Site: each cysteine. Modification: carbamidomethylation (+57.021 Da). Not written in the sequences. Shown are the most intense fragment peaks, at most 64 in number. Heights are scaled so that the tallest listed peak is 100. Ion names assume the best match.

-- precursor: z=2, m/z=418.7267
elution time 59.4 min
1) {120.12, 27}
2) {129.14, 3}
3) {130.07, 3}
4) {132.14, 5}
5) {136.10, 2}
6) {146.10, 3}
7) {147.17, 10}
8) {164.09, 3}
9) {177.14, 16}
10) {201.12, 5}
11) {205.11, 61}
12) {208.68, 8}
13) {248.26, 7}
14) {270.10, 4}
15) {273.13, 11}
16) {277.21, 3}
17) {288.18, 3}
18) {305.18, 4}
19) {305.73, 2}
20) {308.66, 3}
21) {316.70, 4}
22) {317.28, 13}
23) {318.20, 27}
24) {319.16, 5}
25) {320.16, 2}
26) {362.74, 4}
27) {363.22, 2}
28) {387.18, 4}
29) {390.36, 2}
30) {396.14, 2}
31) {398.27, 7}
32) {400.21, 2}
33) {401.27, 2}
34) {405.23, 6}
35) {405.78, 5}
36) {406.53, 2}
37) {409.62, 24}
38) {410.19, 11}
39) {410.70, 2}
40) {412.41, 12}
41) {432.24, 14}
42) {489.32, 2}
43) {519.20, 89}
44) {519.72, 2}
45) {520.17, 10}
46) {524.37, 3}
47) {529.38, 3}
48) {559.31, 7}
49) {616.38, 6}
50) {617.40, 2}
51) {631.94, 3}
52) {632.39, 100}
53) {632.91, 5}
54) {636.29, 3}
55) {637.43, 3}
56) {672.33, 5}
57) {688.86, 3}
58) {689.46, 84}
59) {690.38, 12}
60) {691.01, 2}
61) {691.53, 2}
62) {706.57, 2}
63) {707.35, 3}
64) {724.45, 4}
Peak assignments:
m/z 147.17: y1+
m/z 317.28: y3+
m/z 432.24: y4+
m/z 519.20: y5+
m/z 632.39: y6+
m/z 689.46: y7+
m/z 205.11: b2+
m/z 318.20: b3+
m/z 405.23: b4+
m/z 690.38: b7+
m/z 129.14: y1-H2O+
m/z 387.18: b4-H2O+
m/z 177.14: a2+
m/z 409.62: precursor-H2O++
First choice: FGLSDAVK
Match confidence: secure, 99%
Molecular formula: C38H61N9O12
Share of listed intensity explained: 67%
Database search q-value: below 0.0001
Source protein: Acetyl-CoA carboxylase (AB1Y20_000719, A0AB34K683)
Order not shown by the fragments: A6-V7

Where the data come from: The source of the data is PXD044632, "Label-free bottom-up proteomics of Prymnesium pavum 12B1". Species of origin: Prymnesium parvum. Sample details: strain: 12B1; material: lyophilized cell pellet; extract: tryptic peptides (urea/SDS lysate). Enzymatic digestion was performed using trypsin. Spectra were acquired by CID fragmentation; the instrument was Orbitrap Fusion. Fragment masses are of low resolution, good to about 0.5 m/z.